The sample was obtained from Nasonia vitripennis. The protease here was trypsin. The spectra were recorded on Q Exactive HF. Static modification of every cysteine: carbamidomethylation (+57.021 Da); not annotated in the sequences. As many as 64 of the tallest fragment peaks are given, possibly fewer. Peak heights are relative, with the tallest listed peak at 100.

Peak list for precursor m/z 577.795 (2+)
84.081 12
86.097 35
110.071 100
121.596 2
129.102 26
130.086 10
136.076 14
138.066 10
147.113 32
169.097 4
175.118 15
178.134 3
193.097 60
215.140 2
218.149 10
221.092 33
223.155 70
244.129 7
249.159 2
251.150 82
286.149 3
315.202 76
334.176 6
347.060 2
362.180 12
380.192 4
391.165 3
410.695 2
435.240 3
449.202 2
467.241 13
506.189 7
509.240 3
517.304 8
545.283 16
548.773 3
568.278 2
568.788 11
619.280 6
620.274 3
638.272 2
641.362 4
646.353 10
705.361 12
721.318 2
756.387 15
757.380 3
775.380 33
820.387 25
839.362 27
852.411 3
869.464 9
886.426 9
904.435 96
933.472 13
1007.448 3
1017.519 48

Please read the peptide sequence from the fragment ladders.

In neutral form, the 2+ precursor at m/z 577.795 has a mass of 1153.575 Da.

y series, reading in from the C-terminus, initial value water plus a proton (19.018):
y1 175.118: +156.100 = R
y(n) 517.304: +342.186 = perhaps R + W (order unknown)
y(n) 646.353: +129.049 = E
y(n) 775.380: +129.027 = E
y(n) 904.435: +129.055 = E
y(n) 1017.519: +113.084 = L/I
MH+ - last y ion: 137.06 = H

With a proton (1.007) as the starting point, the b ladder from the N-terminus reads:
b2 251.150: +250.143 = perhaps H + L/I (order unknown)
b3 380.192: +129.042 = E
b4 509.240: +129.048 = E
b5 638.272: +129.032 = E
b7 852.411: +214.139 = perhaps L/I + T (order unknown)
How far from the last b ion to MH+ minus water? 284.16 = perhaps Q + R (order unknown)

Joining the ladders at b 852.411 and y 175.118: 128.06 = Q

Result: HLEEE<214.139>QR, incomplete where a mass is shown. I and L are not distinguished.

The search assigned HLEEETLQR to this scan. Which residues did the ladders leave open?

214.139 Da is TL, whose residues add up to 214.132.
Calculated mass 1153.573 Da; observed 1153.575 Da.

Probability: 99%
Marked peaks: L/I immonium = 86.097, H immonium = 110.071, y1 = 175.118, TL internal = 215.140, a2 = 223.155, b2 = 251.150, y2-NH3 = 286.149, b3-H2O = 362.180, b3 = 380.192, b4 = 509.240, y4 = 517.304, precursor-H2O²⁺ = 568.788, b5-H2O = 620.274, b5 = 638.272, y5 = 646.353, b6-H2O = 721.318, y6-H2O = 757.380, y6 = 775.380, b7 = 852.411, y7-H2O = 886.426, y7 = 904.435, y8 = 1017.519
Probable second peptide in the scan: GYLDKM[Oxidation]DPAK, charge 2, m/z 577.28; its peaks: y1 = 147.113, y2 = 218.149, b2 = 221.092, y3 = 315.202, b3 = 334.176, b4 = 449.202, y6 = 705.361, y7 = 820.387, b7 = 839.362, y8 = 933.472, b9 = 1007.448